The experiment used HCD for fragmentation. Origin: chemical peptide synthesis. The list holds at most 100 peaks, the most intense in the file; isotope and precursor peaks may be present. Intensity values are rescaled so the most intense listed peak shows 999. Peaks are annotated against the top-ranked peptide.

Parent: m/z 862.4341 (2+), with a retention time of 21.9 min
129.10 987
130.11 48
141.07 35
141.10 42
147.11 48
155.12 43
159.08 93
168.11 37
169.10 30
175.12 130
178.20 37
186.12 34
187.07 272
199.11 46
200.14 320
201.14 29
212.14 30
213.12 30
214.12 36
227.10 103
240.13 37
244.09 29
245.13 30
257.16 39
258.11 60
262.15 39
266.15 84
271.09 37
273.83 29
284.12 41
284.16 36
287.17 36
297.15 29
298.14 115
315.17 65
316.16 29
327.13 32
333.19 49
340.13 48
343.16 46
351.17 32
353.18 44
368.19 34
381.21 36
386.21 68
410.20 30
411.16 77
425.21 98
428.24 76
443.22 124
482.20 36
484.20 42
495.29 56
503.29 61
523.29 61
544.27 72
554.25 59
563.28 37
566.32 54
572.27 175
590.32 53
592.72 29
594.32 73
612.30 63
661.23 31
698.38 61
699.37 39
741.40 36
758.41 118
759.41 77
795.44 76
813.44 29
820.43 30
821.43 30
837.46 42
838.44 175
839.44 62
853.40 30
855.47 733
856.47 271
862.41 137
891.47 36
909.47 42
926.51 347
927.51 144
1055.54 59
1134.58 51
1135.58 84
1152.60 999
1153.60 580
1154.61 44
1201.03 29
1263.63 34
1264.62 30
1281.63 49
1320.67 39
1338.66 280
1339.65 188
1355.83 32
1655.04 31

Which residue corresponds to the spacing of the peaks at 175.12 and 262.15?
The gap is 87.03, which matches serine (S), residue mass 87.03.

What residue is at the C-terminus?
R = arginine.

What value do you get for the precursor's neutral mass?
M = (m/z − 1.00728) × 2 = 1722.854 Da.

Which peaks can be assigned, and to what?
y12 at 1152.60, y9 at 855.47, y12 iso1 at 1153.60, y10 at 926.51, internal-AK at 200.14, y14 at 1338.66, b2 at 187.07, y9 iso1 at 856.47, y14 iso1 at 1339.65, b6 at 572.27, y9-NH3 at 838.44, y10 iso1 at 927.51, y1 at 175.12, b5 at 443.22, y8 at 758.41, internal-PEA at 298.14, internal-EP at 227.10, b5-H2O at 425.21, a2 at 159.08, internal-APP at 266.15, y12-NH3 at 1135.58, y8 iso1 at 759.41, y9++ at 428.24, a6 at 544.27, b4 at 386.21, internal-KGE at 315.17, y9-NH3 iso1 at 839.44, internal-PPASGL at 523.29, y5 at 503.29, b3 at 258.11, y11 at 1055.54, b6-H2O at 554.25, y6 at 590.32, y12-H2O at 1134.58, y3 at 333.19, y13 at 1281.63, internal-EP-CO at 199.11, internal-PPAS at 353.18, y12 iso2 at 1154.61, y9-H2O at 837.46, internal-AP-CO at 141.10, y10-NH3 at 909.47, internal-GEP at 284.12, y2 at 262.15, internal-AKG at 257.16, y14-H2O at 1320.67, internal-PEAPPA at 563.28, y8-NH3 at 741.40, internal-KG at 186.12, b4-H2O at 368.19, y13-H2O at 1263.63, internal-PPASG at 410.20, y13-H2O iso1 at 1264.62, y2-NH3 at 245.13, internal-AP at 169.10, internal-AK iso1 at 201.14, y3-NH3 at 316.16, internal-KGE-H2O at 297.15

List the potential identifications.
GEAKGEPEAPPASGLASR
Posterior probability: 0.99
Alternatives: none

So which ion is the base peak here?
That peak, m/z 1152.60, is y12: the last 12 residues (PEAPPASGLASR), charge 1+.